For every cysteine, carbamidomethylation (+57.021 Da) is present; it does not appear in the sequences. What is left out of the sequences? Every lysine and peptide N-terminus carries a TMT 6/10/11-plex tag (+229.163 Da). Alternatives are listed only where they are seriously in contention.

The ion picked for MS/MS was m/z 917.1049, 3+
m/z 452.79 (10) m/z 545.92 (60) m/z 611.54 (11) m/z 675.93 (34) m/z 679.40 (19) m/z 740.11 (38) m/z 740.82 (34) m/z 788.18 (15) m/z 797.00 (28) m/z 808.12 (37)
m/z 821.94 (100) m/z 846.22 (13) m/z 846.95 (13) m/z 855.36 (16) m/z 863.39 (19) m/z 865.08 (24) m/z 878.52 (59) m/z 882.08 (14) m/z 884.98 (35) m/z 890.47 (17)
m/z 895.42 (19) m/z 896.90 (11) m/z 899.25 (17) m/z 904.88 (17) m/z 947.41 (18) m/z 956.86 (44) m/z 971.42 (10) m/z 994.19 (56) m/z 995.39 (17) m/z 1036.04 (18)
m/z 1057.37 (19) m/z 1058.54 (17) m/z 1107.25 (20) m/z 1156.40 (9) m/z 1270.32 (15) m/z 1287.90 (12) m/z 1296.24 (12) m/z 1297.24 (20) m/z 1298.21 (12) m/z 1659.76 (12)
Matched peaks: y7 at 808.12, y8 at 994.19, y9 at 1107.25, y10 at 1270.32, y13 at 1659.76, b4++ at 452.79, b6++ at 545.92, b7++ at 611.54, b8++ at 675.93, b9++ at 740.11, b10++ at 821.94, b11++ at 878.52, b12++ at 971.42, b13++ at 1036.04, b18++ at 1287.90, a5 at 947.41, y8 13C at 995.39
Leading candidate: SKTEADMEEYIWENSSSER 99%
Mods: only the fixed ones; Theoretical neutral mass: 2748.2954 Da; Error: -0.9 ppm; Matched intensity: 54%; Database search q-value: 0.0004; Precursor neutral mass: 2748.293 Da

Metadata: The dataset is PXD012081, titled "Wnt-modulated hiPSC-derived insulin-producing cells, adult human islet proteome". Biological source: Homo sapiens. Sample details: run type: fraction series; material: hiPSC-derived pancreatic endocrine cells and adult pancreatic islets (mixed in TMT pool); extract: basic pH reversed-phase peptide fraction. Protease used: trypsin. The instrument was Orbitrap Fusion, and the fragmentation method was CID. MS2 resolution: low (0.5 m/z tolerance).